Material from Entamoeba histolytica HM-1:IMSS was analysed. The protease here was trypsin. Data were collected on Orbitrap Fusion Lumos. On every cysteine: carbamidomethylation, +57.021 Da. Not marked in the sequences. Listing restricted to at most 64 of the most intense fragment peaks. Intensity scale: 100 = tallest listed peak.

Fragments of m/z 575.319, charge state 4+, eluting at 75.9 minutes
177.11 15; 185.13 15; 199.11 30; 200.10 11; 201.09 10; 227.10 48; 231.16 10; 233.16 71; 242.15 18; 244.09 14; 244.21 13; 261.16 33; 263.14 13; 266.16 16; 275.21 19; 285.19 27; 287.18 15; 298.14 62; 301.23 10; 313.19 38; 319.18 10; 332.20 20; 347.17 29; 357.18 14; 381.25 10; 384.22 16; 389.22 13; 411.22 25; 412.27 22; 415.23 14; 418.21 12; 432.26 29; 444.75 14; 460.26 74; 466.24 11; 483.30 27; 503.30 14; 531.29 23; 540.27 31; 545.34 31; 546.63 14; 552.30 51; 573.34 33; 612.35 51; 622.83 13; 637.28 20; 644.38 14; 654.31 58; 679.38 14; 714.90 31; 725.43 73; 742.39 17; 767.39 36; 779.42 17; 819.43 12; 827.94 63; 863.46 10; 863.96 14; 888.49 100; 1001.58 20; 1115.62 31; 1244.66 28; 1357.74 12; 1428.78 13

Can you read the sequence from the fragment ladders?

With m/z 575.319 and charge 4+, the precursor has a neutral mass of 2297.247 Da.

y series from the C-terminal end, starting value H2O + H+ (19.018):
y2 275.21: +256.19 = tentatively K + K
y3 412.27: +137.06 = H
y4 483.30: +71.03 = A
y5 612.35: +129.05 = E
y6 725.43: +113.08 = L/I
y7 888.49: +163.06 = Y
y8 1001.58: +113.09 = L/I
y9 1115.62: +114.04 = N
y10 1244.66: +129.04 = E
y11 1357.74: +113.08 = L/I
y12 1428.78: +71.04 = A
Gap from the last y ion to MH+: 869.47 = a gap, not read here

b ladder, starting at 1.007 for a proton, read from the N-terminus:
b2 261.16: +260.15 = a gap that may be F + L/I (this step gives no order)
b3 332.20: +71.04 = A
b(n) 460.26: +128.06 = a gap that may be Q, or A + G (this step gives no order)
b(n) 573.34: +113.08 = L/I
b(n) 644.38: +71.04 = A

Given the precursor mass, the b ion at 644.38 and the y ion at 1428.78 break bonds that are 226.10 apart: a gap that may be E + P (this step gives no order)

These singly charged ions give only part of the sequence: [gap 260.15]A[gap 128.06]LA[gap 226.10]ALENLYLEAH[gap 256.19]. Leu and Ile weigh the same, so both are written L.

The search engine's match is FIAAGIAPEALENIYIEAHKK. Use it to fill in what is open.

The gap of 260.15 is FI, calculated 260.152.
The gap of 128.06 is AG, calculated 128.059.
The gap of 226.10 is PE, calculated 226.095.
The gap of 256.19 is KK, calculated 256.190.
Its calculated mass is 2297.242 Da, and the precursor gives 2297.247.

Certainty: almost certain
Peak labels:
mz,ion
888.49,y7
460.26,b5
725.43,y6
233.16,a2
827.94,y14^2
298.14,APE internal
654.31,PEALEN internal
552.30,y14^3
612.35,y5
227.10,PE internal
313.19,IAAG internal
573.34,b6
261.16,b2
545.34,a6
714.90,y12^2
1115.62,y9
540.27,PEALE internal
199.11,PE-CO internal
432.26,a5
1244.66,y10
483.30,y4
411.22,IAPE internal
412.27,y3
1001.58,y8
332.20,b3
275.21,y2
242.15,AGI internal
779.42,y13^2
266.16,HK internal
185.13,IA internal
863.96,y15^2 M+1
679.38,y11^2
644.38,b7
357.18,LEN internal
244.09,EN internal
444.75,y7^2
1428.78,y12
622.83,y10^2
1357.74,y11
819.43,y14-NH3^2
200.10,AAG internal
466.24,EAHK internal
201.09,EA internal
863.46,y15^2